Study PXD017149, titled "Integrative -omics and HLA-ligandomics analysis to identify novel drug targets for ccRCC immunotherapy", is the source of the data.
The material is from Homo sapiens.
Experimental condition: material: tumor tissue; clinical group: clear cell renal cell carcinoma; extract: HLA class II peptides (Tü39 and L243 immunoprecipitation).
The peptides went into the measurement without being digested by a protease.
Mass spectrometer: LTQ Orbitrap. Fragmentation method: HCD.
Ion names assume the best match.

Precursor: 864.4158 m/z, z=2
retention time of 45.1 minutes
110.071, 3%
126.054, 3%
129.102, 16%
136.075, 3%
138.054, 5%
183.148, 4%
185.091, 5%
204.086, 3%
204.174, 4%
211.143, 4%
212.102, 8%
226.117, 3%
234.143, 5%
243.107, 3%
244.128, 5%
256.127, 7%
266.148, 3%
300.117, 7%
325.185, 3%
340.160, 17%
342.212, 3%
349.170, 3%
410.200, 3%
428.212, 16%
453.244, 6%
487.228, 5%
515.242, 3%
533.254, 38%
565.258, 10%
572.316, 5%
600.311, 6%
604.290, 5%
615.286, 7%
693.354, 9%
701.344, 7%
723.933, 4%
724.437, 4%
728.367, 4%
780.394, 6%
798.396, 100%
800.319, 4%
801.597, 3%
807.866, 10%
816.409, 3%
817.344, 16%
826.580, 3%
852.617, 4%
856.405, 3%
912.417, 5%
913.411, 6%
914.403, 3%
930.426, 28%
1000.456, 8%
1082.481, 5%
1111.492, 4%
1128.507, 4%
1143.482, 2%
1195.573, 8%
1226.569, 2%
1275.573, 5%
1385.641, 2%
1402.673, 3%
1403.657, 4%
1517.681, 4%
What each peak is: 183.148 = a2, 185.091 = internal PS, 211.143 = b2, 212.102 = internal PN, 234.143 = y2, 243.107 = internal NQ, 244.128 = internal DK, 256.127 = internal APS, 266.148 = internal PPA, 300.117 = internal SDP, 325.185 = b3, 340.160 = internal PNQ, 349.170 = y3, 428.212 = internal PSDK, 453.244 = b4, 487.228 = internal PNQF, 515.242 = y5-H2O, 533.254 = y5, 565.258 = internal PPAPSD, 572.316 = a5, 600.311 = b5, 604.290 = y6, 615.286 = internal PNQFQ, 701.344 = y7, 728.367 = b6, 780.394 = y8-H2O, 798.396 = y8, 807.866 = y15^2, 912.417 = b8-H2O, 913.411 = y9, 930.426 = b8, 1000.456 = y10, 1111.492 = y11-NH3, 1128.507 = y11, 1195.573 = b11, 1275.573 = y12, 1385.641 = y13-H2O, 1517.681 = y14
Call: IPNQFQSDPPAPSDKS (confident, 99%)
Chemical formula: C75H114N20O27 | Mass error: +0.5 ppm | Explained intensity: 76% | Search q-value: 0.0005 | Neutral mass: 1726.817 Da